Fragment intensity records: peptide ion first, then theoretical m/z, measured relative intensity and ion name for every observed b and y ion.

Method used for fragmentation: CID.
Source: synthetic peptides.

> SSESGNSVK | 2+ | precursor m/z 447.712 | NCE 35
mass=147.113 ab=18 ann=y1 / mass=175.071 ab=41 ann=b2 / mass=224.132 ab=4 ann=y4(2+) / mass=246.181 ab=7 ann=y2 / mass=252.642 ab=3 ann=y5(2+) / mass=296.158 ab=3 ann=y6(2+) / mass=304.114 ab=17 ann=b3 / mass=333.213 ab=15 ann=y3 / mass=360.680 ab=21 ann=y7(2+) / mass=391.146 ab=20 ann=b4 /
mass=404.196 ab=33 ann=y8(2+) / mass=448.167 ab=2 ann=b5 / mass=504.278 ab=42 ann=y5 / mass=562.210 ab=9 ann=b6 / mass=591.310 ab=93 ann=y6 / mass=649.242 ab=3 ann=b7 / mass=720.352 ab=100 ann=y7 / mass=748.311 ab=6 ann=b8 / mass=807.384 ab=5 ann=y8

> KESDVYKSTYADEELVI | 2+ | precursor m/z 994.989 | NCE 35
mass=344.254 ab=1 ann=y3 / mass=345.177 ab=1 ann=b3 / mass=460.204 ab=2 ann=b4 / mass=469.235 ab=1 ann=b8(2+) / mass=473.297 ab=1 ann=y4 / mass=559.272 ab=4 ann=b5 / mass=601.290 ab=1 ann=b10(2+) / mass=602.340 ab=1 ann=y5 / mass=634.324 ab=1 ann=y11(2+) / mass=636.809 ab=1 ann=b11(2+) /
mass=694.322 ab=3 ann=b12(2+) / mass=717.367 ab=1 ann=y6 / mass=722.336 ab=8 ann=b6 / mass=758.844 ab=2 ann=b13(2+) / mass=765.390 ab=1 ann=y13(2+) / mass=788.404 ab=1 ann=y7 / mass=823.365 ab=9 ann=b14(2+) / mass=850.430 ab=10 ann=b7 / mass=866.420 ab=7 ann=y15(2+) / mass=879.907 ab=40 ann=b15(2+) /
mass=929.441 ab=100 ann=b16(2+) / mass=930.941 ab=4 ann=y16(2+) / mass=937.463 ab=2 ann=b8 / mass=951.467 ab=1 ann=y8 / mass=1038.510 ab=4 ann=b9 / mass=1052.515 ab=1 ann=y9 / mass=1139.547 ab=1 ann=y10 / mass=1201.573 ab=6 ann=b10 / mass=1267.642 ab=2 ann=y11 / mass=1272.611 ab=5 ann=b11 /
mass=1387.638 ab=6 ann=b12 / mass=1430.705 ab=2 ann=y12 / mass=1516.680 ab=2 ann=b13 / mass=1529.773 ab=2 ann=y13 / mass=1644.800 ab=1 ann=y14 / mass=1645.723 ab=1 ann=b14 / mass=1731.832 ab=1 ann=y15 / mass=1758.807 ab=1 ann=b15 / mass=1857.875 ab=1 ann=b16 / mass=1860.875 ab=1 ann=y16

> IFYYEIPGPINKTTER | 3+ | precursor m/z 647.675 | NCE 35
mass=261.160 ab=7 ann=b2 / mass=304.162 ab=1 ann=y2 / mass=317.680 ab=1 ann=y5(2+) / mass=374.701 ab=1 ann=y6(2+) / mass=405.209 ab=1 ann=y3 / mass=424.223 ab=3 ann=b3 / mass=431.243 ab=1 ann=y7(2+) / mass=479.769 ab=1 ann=y8(2+) / mass=506.257 ab=1 ann=y4 / mass=508.280 ab=1 ann=y9(2+) /
mass=556.807 ab=20 ann=y10(2+) / mass=587.286 ab=1 ann=b4 / mass=613.349 ab=5 ann=y11(2+) / mass=634.352 ab=1 ann=y5 / mass=677.870 ab=6 ann=y12(2+) / mass=716.329 ab=2 ann=b5 / mass=718.385 ab=1 ann=b12(2+) / mass=748.395 ab=1 ann=y6 / mass=759.402 ab=24 ann=y13(2+) / mass=768.909 ab=1 ann=b13(2+) /
mass=819.432 ab=1 ann=b14(2+) / mass=829.413 ab=4 ann=b6 / mass=840.933 ab=100 ann=y14(2+) / mass=861.479 ab=1 ann=y7 / mass=883.954 ab=1 ann=b15(2+) / mass=914.467 ab=8 ann=y15(2+) / mass=926.466 ab=1 ann=b7 / mass=958.532 ab=1 ann=y8 / mass=983.487 ab=1 ann=b8 / mass=1015.553 ab=1 ann=y9 /
mass=1080.540 ab=1 ann=b9 / mass=1112.606 ab=1 ann=y10 / mass=1193.624 ab=1 ann=b10 / mass=1225.690 ab=1 ann=y11 / mass=1307.667 ab=1 ann=b11 / mass=1680.859 ab=1 ann=y14

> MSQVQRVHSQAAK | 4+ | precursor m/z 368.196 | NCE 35
mass=145.097 ab=1 ann=y3(2+) / mass=147.113 ab=1 ann=y1 / mass=209.126 ab=1 ann=y4(2+) / mass=218.150 ab=1 ann=y2 / mass=219.080 ab=1 ann=b2 / mass=247.473 ab=1 ann=y7(3+) / mass=252.642 ab=1 ann=y5(2+) / mass=289.187 ab=1 ann=y3 / mass=321.172 ab=1 ann=y6(2+) / mass=322.836 ab=1 ann=b8(3+) /
mass=342.193 ab=1 ann=y9(3+) / mass=347.138 ab=1 ann=b3 / mass=351.847 ab=6 ann=b9(3+) / mass=375.216 ab=1 ann=y10(3+) / mass=394.533 ab=1 ann=b10(3+) / mass=415.221 ab=1 ann=b7(2+) / mass=417.246 ab=1 ann=y4 / mass=417.902 ab=9 ann=y11(3+) / mass=418.212 ab=9 ann=b11(3+) / mass=441.891 ab=1 ann=b12(3+) /
mass=446.207 ab=1 ann=b4 / mass=446.913 ab=100 ann=y12(3+) / mass=448.757 ab=1 ann=y8(2+) / mass=483.751 ab=1 ann=b8(2+) / mass=504.278 ab=1 ann=y5 / mass=512.786 ab=1 ann=y9(2+) / mass=527.267 ab=1 ann=b9(2+) / mass=562.320 ab=4 ann=y10(2+) / mass=574.265 ab=1 ann=b5 / mass=591.296 ab=1 ann=b10(2+) /
mass=626.814 ab=1 ann=b11(2+) / mass=641.337 ab=1 ann=y6 / mass=662.333 ab=1 ann=b12(2+) / mass=730.366 ab=1 ann=b6 / mass=740.405 ab=1 ann=y7 / mass=829.435 ab=1 ann=b7

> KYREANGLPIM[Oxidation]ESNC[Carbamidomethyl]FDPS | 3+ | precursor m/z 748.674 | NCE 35
mass=289.158 ab=1 ann=b4(2+) / mass=292.166 ab=1 ann=b2 / mass=318.130 ab=2 ann=y3 / mass=410.209 ab=1 ann=b7(2+) / mass=448.267 ab=1 ann=b3 / mass=465.198 ab=1 ann=y4 / mass=466.751 ab=18 ann=b8(2+) / mass=515.277 ab=2 ann=b9(2+) / mass=571.819 ab=3 ann=b10(2+) / mass=577.309 ab=2 ann=b4 /
mass=625.229 ab=21 ann=y5 / mass=645.337 ab=10 ann=b11(2+) / mass=648.346 ab=3 ann=b5 / mass=753.375 ab=1 ann=b13(2+) / mass=762.389 ab=1 ann=b6 / mass=810.396 ab=2 ann=b14(2+) / mass=819.411 ab=1 ann=b7 / mass=826.304 ab=1 ann=y7 / mass=890.411 ab=3 ann=b15(2+) / mass=932.495 ab=2 ann=b8 /
mass=955.346 ab=3 ann=y8 / mass=963.945 ab=16 ann=b16(2+) / mass=976.927 ab=2 ann=y17(2+) / mass=1021.459 ab=100 ann=b17(2+) / mass=1029.548 ab=3 ann=b9 / mass=1058.459 ab=6 ann=y18(2+) / mass=1102.382 ab=1 ann=y9 / mass=1142.632 ab=1 ann=b10 / mass=1215.466 ab=1 ann=y10 / mass=1289.667 ab=1 ann=b11 /
mass=1312.518 ab=5 ann=y11 / mass=1418.710 ab=1 ann=b12 / mass=1425.603 ab=1 ann=y12 / mass=1482.624 ab=1 ann=y13

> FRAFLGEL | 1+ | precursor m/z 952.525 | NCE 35
mass=304.177 ab=8 ann=b2 / mass=318.166 ab=2 ann=y3 / mass=375.214 ab=4 ann=b3 / mass=431.250 ab=2 ann=y4 / mass=522.282 ab=5 ann=b4 / mass=578.318 ab=3 ann=y5 / mass=635.366 ab=8 ann=b5 / mass=649.356 ab=2 ann=y6 / mass=692.388 ab=16 ann=b6 / mass=805.457 ab=7 ann=y7 /
mass=821.430 ab=100 ann=b7

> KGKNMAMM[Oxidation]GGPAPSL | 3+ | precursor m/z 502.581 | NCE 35
mass=186.124 ab=1 ann=b2 / mass=219.134 ab=7 ann=y2 / mass=280.155 ab=1 ann=b5(2+) / mass=314.219 ab=2 ann=b3 / mass=316.187 ab=20 ann=y3 / mass=381.193 ab=1 ann=b7(2+) / mass=387.224 ab=13 ann=y4 / mass=428.262 ab=20 ann=b4 / mass=454.711 ab=2 ann=b8(2+) / mass=483.222 ab=7 ann=b9(2+) /
mass=484.277 ab=43 ann=y5 / mass=511.733 ab=1 ann=b10(2+) / mass=541.298 ab=4 ann=y6 / mass=559.302 ab=2 ann=b5 / mass=560.259 ab=2 ann=b11(2+) / mass=595.778 ab=79 ann=b12(2+) / mass=598.320 ab=1 ann=y7 / mass=630.339 ab=24 ann=b6 / mass=644.304 ab=38 ann=b13(2+) / mass=687.820 ab=100 ann=b14(2+) /
mass=689.320 ab=46 ann=y14(2+) / mass=745.355 ab=2 ann=y8 / mass=761.380 ab=5 ann=b7 / mass=876.395 ab=4 ann=y9 / mass=908.415 ab=1 ann=b8

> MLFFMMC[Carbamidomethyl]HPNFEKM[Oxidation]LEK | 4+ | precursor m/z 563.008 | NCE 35
mass=195.123 ab=1 ann=y3(2+) / mass=222.128 ab=1 ann=y5(3+) / mass=245.132 ab=35 ann=b2 / mass=265.142 ab=1 ann=y6(3+) / mass=276.155 ab=2 ann=y2 / mass=314.165 ab=1 ann=y7(3+) / mass=332.689 ab=2 ann=y5(2+) / mass=352.179 ab=2 ann=y8(3+) / mass=384.530 ab=1 ann=y9(3+) / mass=389.239 ab=2 ann=y3 /
mass=392.200 ab=10 ann=b3 / mass=397.210 ab=1 ann=y6(2+) / mass=430.217 ab=3 ann=y10(3+) / mass=527.240 ab=13 ann=y12(3+) / mass=536.275 ab=5 ann=y4 / mass=539.269 ab=8 ann=b4 / mass=549.723 ab=13 ann=b8(2+) / mass=570.921 ab=10 ann=y13(3+) / mass=571.918 ab=9 ann=b13(3+) / mass=576.292 ab=8 ann=y9(2+) /
mass=598.250 ab=3 ann=b9(2+) / mass=619.943 ab=59 ann=y14(3+) / mass=620.930 ab=41 ann=b14(3+) / mass=644.821 ab=6 ann=y10(2+) / mass=655.271 ab=2 ann=b10(2+) / mass=658.625 ab=8 ann=b15(3+) / mass=664.370 ab=11 ann=y5 / mass=668.966 ab=4 ann=y15(3+) / mass=701.639 ab=3 ann=b16(3+) / mass=706.661 ab=100 ann=y16(3+) /
mass=724.837 ab=14 ann=y11(2+) / mass=728.805 ab=5 ann=b11(2+) / mass=790.357 ab=25 ann=y12(2+) / mass=793.327 ab=2 ann=b12(2+) / mass=793.412 ab=2 ann=y6 / mass=801.350 ab=2 ann=b6 / mass=855.877 ab=57 ann=y13(2+) / mass=857.374 ab=32 ann=b13(2+) / mass=929.411 ab=20 ann=y14(2+) / mass=930.892 ab=13 ann=b14(2+) /
mass=940.481 ab=2 ann=y7 / mass=961.380 ab=1 ann=b7 / mass=987.434 ab=1 ann=b15(2+) / mass=1002.946 ab=1 ann=y15(2+) / mass=1051.955 ab=1 ann=b16(2+) / mass=1054.524 ab=1 ann=y8 / mass=1098.439 ab=1 ann=b8 / mass=1151.577 ab=1 ann=y9 / mass=1288.635 ab=1 ann=y10

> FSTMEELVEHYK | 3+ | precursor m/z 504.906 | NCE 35
mass=147.113 ab=1 ann=y1 / mass=224.121 ab=1 ann=y3(2+) / mass=235.108 ab=8 ann=b2 / mass=288.642 ab=1 ann=y4(2+) / mass=310.176 ab=2 ann=y2 / mass=336.155 ab=1 ann=b3 / mass=338.177 ab=2 ann=y5(2+) / mass=394.719 ab=4 ann=y6(2+) / mass=447.235 ab=2 ann=y3 / mass=459.240 ab=2 ann=y7(2+) /
mass=467.196 ab=1 ann=b4 / mass=523.761 ab=6 ann=y8(2+) / mass=576.278 ab=6 ann=y4 / mass=589.282 ab=14 ann=y9(2+) / mass=596.238 ab=1 ann=b5 / mass=602.271 ab=2 ann=b10(2+) / mass=639.805 ab=100 ann=y10(2+) / mass=675.346 ab=5 ann=y5 / mass=683.321 ab=51 ann=y11(2+) / mass=683.803 ab=51 ann=b11(2+) /
mass=725.281 ab=2 ann=b6 / mass=788.430 ab=1 ann=y6 / mass=838.365 ab=1 ann=b7 / mass=917.473 ab=1 ann=y7 / mass=937.434 ab=1 ann=b8 / mass=1046.515 ab=1 ann=y8 / mass=1066.476 ab=1 ann=b9 / mass=1177.556 ab=1 ann=y9 / mass=1203.535 ab=1 ann=b10

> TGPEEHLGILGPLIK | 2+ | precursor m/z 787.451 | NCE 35
mass=256.129 ab=1 ann=b3 / mass=260.197 ab=5 ann=y2 / mass=373.281 ab=1 ann=y3 / mass=377.265 ab=1 ann=y7(2+) / mass=382.682 ab=1 ann=b7(2+) / mass=385.172 ab=3 ann=b4 / mass=411.193 ab=1 ann=b8(2+) / mass=462.318 ab=1 ann=y9(2+) / mass=467.735 ab=1 ann=b9(2+) / mass=470.334 ab=18 ann=y4 /
mass=514.214 ab=6 ann=b5 / mass=527.355 ab=45 ann=y5 / mass=530.847 ab=4 ann=y10(2+) / mass=552.788 ab=1 ann=b11(2+) / mass=595.369 ab=4 ann=y11(2+) / mass=601.314 ab=8 ann=b12(2+) / mass=640.439 ab=48 ann=y6 / mass=651.273 ab=24 ann=b6 / mass=657.856 ab=20 ann=b13(2+) / mass=708.417 ab=81 ann=y13(2+) /
mass=714.398 ab=7 ann=b14(2+) / mass=736.927 ab=21 ann=y14(2+) / mass=753.523 ab=14 ann=y7 / mass=764.357 ab=66 ann=b7 / mass=810.545 ab=100 ann=y8 / mass=821.379 ab=11 ann=b8 / mass=923.629 ab=52 ann=y9 / mass=934.463 ab=50 ann=b9 / mass=1047.547 ab=53 ann=b10 / mass=1060.688 ab=66 ann=y10 /
mass=1104.568 ab=29 ann=b11 / mass=1189.730 ab=21 ann=y11 / mass=1201.621 ab=2 ann=b12 / mass=1314.705 ab=12 ann=b13 / mass=1318.773 ab=4 ann=y12 / mass=1415.826 ab=1 ann=y13 / mass=1427.789 ab=16 ann=b14 / mass=1472.847 ab=1 ann=y14

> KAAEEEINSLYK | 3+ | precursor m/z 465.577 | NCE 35
mass=136.092 ab=1 ann=b3(2+) / mass=147.113 ab=5 ann=y1 / mass=200.139 ab=2 ann=b2 / mass=212.134 ab=1 ann=y3(2+) / mass=255.650 ab=1 ann=y4(2+) / mass=265.134 ab=4 ann=b5(2+) / mass=271.176 ab=2 ann=b3 / mass=310.176 ab=18 ann=y2 / mass=312.671 ab=14 ann=y5(2+) / mass=329.656 ab=22 ann=b6(2+) /
mass=369.213 ab=31 ann=y6(2+) / mass=386.198 ab=38 ann=b7(2+) / mass=400.219 ab=8 ann=b4 / mass=423.260 ab=6 ann=y3 / mass=433.735 ab=12 ann=y7(2+) / mass=443.219 ab=21 ann=b8(2+) / mass=486.735 ab=5 ann=b9(2+) / mass=498.256 ab=2 ann=y8(2+) / mass=510.292 ab=25 ann=y4 / mass=529.262 ab=19 ann=b5 /
mass=543.277 ab=11 ann=b10(2+) / mass=562.777 ab=1 ann=y9(2+) / mass=598.296 ab=1 ann=y10(2+) / mass=624.335 ab=100 ann=y5 / mass=633.814 ab=2 ann=y11(2+) / mass=658.304 ab=88 ann=b6 / mass=737.419 ab=22 ann=y6 / mass=771.388 ab=9 ann=b7 / mass=866.462 ab=4 ann=y7 / mass=885.431 ab=1 ann=b8 /
mass=972.463 ab=1 ann=b9 / mass=1085.547 ab=1 ann=b10